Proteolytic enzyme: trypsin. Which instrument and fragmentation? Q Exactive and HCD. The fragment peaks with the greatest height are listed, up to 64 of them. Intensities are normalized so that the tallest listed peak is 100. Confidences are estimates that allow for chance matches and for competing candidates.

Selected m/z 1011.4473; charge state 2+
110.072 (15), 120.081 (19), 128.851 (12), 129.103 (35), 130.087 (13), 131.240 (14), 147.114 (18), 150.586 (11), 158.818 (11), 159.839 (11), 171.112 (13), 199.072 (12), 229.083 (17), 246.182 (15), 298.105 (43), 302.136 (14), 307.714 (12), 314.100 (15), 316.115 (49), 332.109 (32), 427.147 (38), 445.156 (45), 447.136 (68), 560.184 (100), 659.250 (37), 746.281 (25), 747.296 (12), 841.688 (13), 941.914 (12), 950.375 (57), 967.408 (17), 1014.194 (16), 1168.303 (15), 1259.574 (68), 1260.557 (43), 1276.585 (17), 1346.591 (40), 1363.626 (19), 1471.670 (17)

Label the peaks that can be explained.
147.114,y(1)
246.182,y(2)
967.408,y(9)
1276.585,y(12)
1363.626,y(13)
229.083,b(2)
316.115,b(3)
445.156,b(4)
560.184,b(5)
659.250,b(6)
746.281,b(7)
129.103,y(1)-H2O
130.087,y(1)-NH3
950.375,y(9)-NH3
1259.574,y(12)-NH3
1346.591,y(13)-NH3
298.105,b(3)-H2O
427.147,b(4)-H2O
302.136,internal DVS
314.100,internal DSE-H2O
332.109,internal DSE
447.136,internal DSED

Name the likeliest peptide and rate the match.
{"[+42.0106]-ADSEDVSPLVC[+57.0215]DNGSGMVK": "99%"}

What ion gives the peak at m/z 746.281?
That peak, m/z 746.281, is b(7): the first 7 residues (ADSEDVS), charge 1+.

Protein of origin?
Actin (AXG93_763s1220, A0A176WPP5), residues 80 to 98; the same sequence is also encoded elsewhere (other genes: 1).

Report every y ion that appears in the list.
y1, y2, y9, y12 and y13.

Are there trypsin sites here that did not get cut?
No site was missed.